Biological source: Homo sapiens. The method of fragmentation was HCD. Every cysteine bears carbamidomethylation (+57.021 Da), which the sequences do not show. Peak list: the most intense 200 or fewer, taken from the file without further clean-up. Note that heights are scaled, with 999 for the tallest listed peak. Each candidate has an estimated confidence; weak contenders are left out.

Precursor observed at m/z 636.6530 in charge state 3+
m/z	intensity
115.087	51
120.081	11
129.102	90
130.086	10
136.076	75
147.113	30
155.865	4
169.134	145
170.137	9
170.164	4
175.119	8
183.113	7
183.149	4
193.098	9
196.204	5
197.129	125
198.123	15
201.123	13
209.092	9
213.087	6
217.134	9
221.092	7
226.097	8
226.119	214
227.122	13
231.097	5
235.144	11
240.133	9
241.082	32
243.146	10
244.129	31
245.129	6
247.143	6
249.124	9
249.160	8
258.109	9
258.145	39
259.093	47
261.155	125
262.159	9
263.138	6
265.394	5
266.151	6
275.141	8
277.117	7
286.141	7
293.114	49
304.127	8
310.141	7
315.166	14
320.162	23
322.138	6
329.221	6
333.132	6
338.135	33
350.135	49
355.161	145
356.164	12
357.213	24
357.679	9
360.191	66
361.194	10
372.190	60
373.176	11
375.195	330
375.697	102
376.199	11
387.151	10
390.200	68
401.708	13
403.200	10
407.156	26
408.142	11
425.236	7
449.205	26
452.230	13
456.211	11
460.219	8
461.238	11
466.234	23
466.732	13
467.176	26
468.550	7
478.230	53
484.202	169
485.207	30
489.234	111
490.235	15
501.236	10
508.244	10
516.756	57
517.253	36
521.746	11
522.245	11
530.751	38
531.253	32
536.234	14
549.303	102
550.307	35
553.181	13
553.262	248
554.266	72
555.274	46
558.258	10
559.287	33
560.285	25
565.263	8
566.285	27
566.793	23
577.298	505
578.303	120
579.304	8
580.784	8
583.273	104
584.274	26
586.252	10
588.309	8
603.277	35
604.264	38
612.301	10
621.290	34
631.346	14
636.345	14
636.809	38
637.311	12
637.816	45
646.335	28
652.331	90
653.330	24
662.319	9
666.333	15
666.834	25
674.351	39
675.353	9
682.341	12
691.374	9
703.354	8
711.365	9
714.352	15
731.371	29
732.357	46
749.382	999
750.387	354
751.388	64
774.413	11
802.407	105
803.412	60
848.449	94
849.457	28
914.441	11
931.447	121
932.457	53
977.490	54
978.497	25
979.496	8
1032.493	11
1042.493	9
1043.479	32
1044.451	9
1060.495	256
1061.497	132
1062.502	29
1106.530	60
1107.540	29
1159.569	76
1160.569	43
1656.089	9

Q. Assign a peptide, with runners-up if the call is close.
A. KEGYVPQEEVPVYENK (high)

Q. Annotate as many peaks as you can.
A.
- 129.102: y1-H2O
- 130.086: y1-NH3
- 136.076: imm Y
- 147.113: y1
- 169.134: int VP-CO
- 170.137: int VP-CO iso1
- 193.098: int GY-CO
- 197.129: int VP
- 198.123: int PQ-CO
- 221.092: int GY
- 226.119: int PQ
- 227.122: int PQ iso1
- 231.097: int EE-CO
- 235.144: int YV-CO
- 240.133: b2-H2O
- 241.082: int EE-H2O
- 243.146: y2-H2O
- 244.129: y2-NH3
- 258.109: int QE
- 258.145: b2
- 259.093: int EE
- 261.155: y2
- 262.159: y2 iso1
- 263.138: int YV
- 293.114: int YE
- 315.166: b3
- 320.162: int GYV
- 350.135: int EGY
- 355.161: int PQE
- 356.164: int PQE iso1
- 360.191: int YVP
- 361.194: int YVP iso1
- 372.190: y3-H2O
- 373.176: y3-NH3
- 375.195: y6++
- 375.697: y6++ iso1
- 376.199: y6++ iso2
- 387.151: int QEE
- 390.200: y3
- 401.708: b7++
- 407.156: int YEN
- 449.205: int EGYV
- 460.219: b4-H2O
- 466.234: b8++
- 466.732: b8++ iso1
- 478.230: b4
- 484.202: int PQEE
- 485.207: int PQEE iso1
- 489.234: int PVYE
- 490.235: int PVYE iso1
- 521.746: b9-H2O++
- 522.245: b9-H2O++ iso1
- 530.751: b9++
- 531.253: b9++ iso1
- 536.234: y4-NH3
- 549.303: a5
- 550.307: a5 iso1
- 553.262: y4
- 554.266: y4 iso1
- 555.274: y4 iso2
- 559.287: b5-H2O
- 560.285: b5-H2O iso1
- 577.298: b5
- 578.303: b5 iso1
- 579.304: b5 iso2
- 583.273: int PQEEV
- 584.274: int PQEEV iso1
- 603.277: int PVYEN
- 652.331: y5
- 653.330: y5 iso1
- 666.333: y11++
- 674.351: b6
- 675.353: b6 iso1
- 731.371: y6-H2O
- 732.357: y6-NH3
- 749.382: y6
- 750.387: y6 iso1
- 751.388: y6 iso2
- 774.413: a7
- 802.407: b7
- 803.412: b7 iso1
- 848.449: y7
- 849.457: y7 iso1
- 931.447: b8
- 932.457: b8 iso1
- 977.490: y8
- 978.497: y8 iso1
- 979.496: y8 iso2
- 1032.493: a9
- 1042.493: b9-H2O
- 1060.495: b9
- 1061.497: b9 iso1
- 1062.502: b9 iso2
- 1106.530: y9
- 1107.540: y9 iso1
- 1159.569: b10
- 1160.569: b10 iso1

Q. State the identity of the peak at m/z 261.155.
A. Peak m/z 261.155 -> y2: the last 2 residues (NK), charge 1+.

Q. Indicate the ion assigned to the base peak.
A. m/z 749.382 is due to y6, that is, the last 6 residues (PVYENK), charge 1+.